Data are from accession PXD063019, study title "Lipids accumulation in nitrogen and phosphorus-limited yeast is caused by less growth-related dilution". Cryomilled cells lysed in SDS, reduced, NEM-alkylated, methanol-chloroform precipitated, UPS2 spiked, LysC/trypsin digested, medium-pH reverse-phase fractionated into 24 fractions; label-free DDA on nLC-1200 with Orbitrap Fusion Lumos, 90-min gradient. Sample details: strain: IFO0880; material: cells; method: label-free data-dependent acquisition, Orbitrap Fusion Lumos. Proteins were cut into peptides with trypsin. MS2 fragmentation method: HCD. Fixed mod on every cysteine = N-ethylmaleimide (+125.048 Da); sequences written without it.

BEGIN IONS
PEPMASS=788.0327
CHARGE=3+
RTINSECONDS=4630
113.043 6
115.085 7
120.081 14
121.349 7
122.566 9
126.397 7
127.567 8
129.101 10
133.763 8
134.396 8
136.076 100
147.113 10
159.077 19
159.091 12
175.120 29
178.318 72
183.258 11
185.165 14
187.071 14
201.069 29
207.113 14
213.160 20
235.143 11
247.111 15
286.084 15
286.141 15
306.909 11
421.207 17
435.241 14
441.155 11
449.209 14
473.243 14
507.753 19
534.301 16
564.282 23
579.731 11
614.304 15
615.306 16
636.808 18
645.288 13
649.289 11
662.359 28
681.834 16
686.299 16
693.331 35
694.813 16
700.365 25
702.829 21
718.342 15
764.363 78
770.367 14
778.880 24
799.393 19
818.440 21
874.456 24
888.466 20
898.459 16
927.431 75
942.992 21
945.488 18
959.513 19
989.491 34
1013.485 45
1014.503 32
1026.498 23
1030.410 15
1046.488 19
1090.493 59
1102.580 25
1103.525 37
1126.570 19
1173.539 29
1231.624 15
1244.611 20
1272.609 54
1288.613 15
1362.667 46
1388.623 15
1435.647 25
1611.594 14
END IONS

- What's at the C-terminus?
  Arginine, R.

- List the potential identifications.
  1. IRPEATGYGCVYYAEEM(+15.99)IR 0.99

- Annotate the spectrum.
  136.076 imm(Y)
175.120 y1
435.241 y3
473.243 b9(2+)
564.282 y4
636.808 b11(2+)
693.331 y5
700.365 y6-CH4SO
718.342 b12(2+)
764.363 y6
888.466 b8
927.431 y7
945.488 b9
1026.498 y8-CH4SO
1090.493 y8
1173.539 b10
1244.611 a11
1272.609 b11

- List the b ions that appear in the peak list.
  b8, b9, b10, b11 and b12.

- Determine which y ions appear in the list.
  y1, y3, y4, y5, y6, y7 and y8.

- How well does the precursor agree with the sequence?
  The calculated m/z equals 788.0329; accordingly, the error equals -0.3 ppm.

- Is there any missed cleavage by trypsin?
  Count: 0.